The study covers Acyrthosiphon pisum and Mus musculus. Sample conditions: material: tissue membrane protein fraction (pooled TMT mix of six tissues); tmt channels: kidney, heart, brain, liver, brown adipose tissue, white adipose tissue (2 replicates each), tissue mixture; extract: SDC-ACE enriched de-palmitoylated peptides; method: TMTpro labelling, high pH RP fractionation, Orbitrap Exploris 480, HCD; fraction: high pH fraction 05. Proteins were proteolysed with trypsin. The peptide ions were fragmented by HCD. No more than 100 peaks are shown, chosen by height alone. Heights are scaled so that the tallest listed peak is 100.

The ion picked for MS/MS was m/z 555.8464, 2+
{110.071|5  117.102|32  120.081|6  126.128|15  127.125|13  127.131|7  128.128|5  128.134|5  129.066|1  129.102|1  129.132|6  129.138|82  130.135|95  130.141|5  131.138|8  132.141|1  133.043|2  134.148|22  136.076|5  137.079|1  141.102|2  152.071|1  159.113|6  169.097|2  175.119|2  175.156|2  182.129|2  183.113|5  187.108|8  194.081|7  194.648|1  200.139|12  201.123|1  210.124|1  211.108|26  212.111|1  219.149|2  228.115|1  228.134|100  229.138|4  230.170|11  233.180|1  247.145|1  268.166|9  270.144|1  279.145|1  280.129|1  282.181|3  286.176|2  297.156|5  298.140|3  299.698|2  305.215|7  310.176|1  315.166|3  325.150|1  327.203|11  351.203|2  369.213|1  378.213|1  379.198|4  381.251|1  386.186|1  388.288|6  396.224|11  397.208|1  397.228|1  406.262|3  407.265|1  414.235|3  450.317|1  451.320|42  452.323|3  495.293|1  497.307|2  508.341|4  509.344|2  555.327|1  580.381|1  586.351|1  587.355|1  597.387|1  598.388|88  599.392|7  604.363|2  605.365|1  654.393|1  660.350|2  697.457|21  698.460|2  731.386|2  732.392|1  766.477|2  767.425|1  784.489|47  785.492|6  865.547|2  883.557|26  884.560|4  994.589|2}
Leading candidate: VQVSVFK[TMTpro]
Assignment confidence: 0.99
Mods: a TMTpro tag on K7; Theoretical neutral mass: 1109.6769 Da; Backbone bonds with an ion: 5 of 6; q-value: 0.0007; Protein's organism: Mus musculus; Residues the ladder does not order: V1-Q2
Fragment annotation: 228.13 [b2+], 130.14 [tag reporter], 598.39 [y2+], 129.14 [tag reporter], 784.49 [y4+], 451.32 [y1+], 883.56 [y5+], 211.11 [b2-NH3+], 134.15 [tag reporter], 697.46 [y3+], 126.13 [tag reporter], 127.13 [tag reporter], 200.14 [a2+], 396.22 [b4-H2O+], 327.20 [b3+], 268.17 [internal VSV-H2O], 131.14 [tag reporter], 187.11 [internal VS], 305.22 [whole tag], 599.39 [y2+ 13C], 127.13 [tag reporter], 129.13 [tag reporter], 120.08 [imm(F)], 159.11 [internal VS-CO], 785.49 [y4+ 13C], 128.13 [tag reporter], 297.16 [internal QVS-H2O], 128.13 [tag reporter], 130.14 [tag reporter], 884.56 [y5+ 13C], 229.14 [b2+ 13C], 414.24 [b4+], 452.32 [y1+ 13C], 315.17 [internal QVS], 698.46 [y3+ 13C], 766.48 [y4-H2O+], 286.18 [internal VSV], 994.59 [y6-NH3+], 497.31 [y6-H2O++], 865.55 [y5-H2O+], 219.15 [internal VF-CO], 169.10 [internal VS-H2O], 397.21 [b4-NH3+], 210.12 [b2-H2O+], 247.15 [internal VF], 397.23 [b4-H2O+ 13C], 310.18 [b3-NH3+], 132.14 [tag reporter], 212.11 [b2-NH3+ 13C], 495.29 [b5-H2O+], 580.38 [y2-H2O+]